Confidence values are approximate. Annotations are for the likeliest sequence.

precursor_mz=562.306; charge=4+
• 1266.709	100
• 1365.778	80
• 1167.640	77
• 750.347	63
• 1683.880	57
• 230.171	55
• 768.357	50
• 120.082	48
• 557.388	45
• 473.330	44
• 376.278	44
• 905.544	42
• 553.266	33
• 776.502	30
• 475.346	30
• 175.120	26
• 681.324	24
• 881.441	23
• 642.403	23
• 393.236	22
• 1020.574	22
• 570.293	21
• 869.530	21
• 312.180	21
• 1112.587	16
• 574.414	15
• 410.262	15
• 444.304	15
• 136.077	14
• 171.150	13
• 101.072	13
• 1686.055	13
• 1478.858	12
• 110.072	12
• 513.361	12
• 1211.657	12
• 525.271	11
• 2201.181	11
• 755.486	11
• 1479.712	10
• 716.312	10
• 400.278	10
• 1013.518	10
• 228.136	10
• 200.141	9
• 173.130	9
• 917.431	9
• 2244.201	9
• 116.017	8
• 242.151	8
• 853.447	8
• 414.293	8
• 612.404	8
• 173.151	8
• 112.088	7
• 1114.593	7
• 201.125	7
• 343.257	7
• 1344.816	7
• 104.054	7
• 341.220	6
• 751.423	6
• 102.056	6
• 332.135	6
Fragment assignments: y1 376.278, y2 473.330, y4 776.502, y5 905.544, y6 1020.574, y7 1167.640, y8 1266.709, y9 1365.778, y10 1478.858, b1 393.236, b2 553.266, b3 681.324, b4 768.357, b5 881.441, y3-NH3 612.404, b4-H2O 750.347, a2 525.271, a5 853.447, SL-CO internal 173.130, SL internal 201.125, Imm-Q 101.072, Imm-E 102.056, Imm-R-NH3 112.088, Imm-F 120.082, Imm-Y 136.077, cleaved tag 230.171
Leading candidate: (tmt)-YC(cam)QSLVVFDEFRPK(tmt)
Conf.: 99%
Modifications: a TMT 6/10/11-plex tag on the N-terminus, carbamidomethylation on C2 and a TMT 6/10/11-plex tag on K14
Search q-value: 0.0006
From protein: Phenylalanine--tRNA ligase beta subunit (pheT, Q0KBY8)
Organism: Cupriavidus necator
Residues whose order the peaks leave open: F11-R12

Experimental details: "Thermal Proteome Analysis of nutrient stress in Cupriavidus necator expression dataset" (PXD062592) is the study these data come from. The sample originates from Cupriavidus necator H16. Cells lysed in urea or heated over a 30–100 °C gradient then lysed; tryptic digestion, TMT-10plex labelling for thermal profiling; nano-LC C18, 300 min gradient; Q Exactive positive mode, top-12 DDA HCD; MaxQuant search. Sample conditions: strain: H16; material: cells. Enzymatic digestion was performed using trypsin. What were the spectra measured on? Q Exactive. These are deconvoluted peaks, so an ion of higher charge, the precursor included, can appear at its 1+ m/z.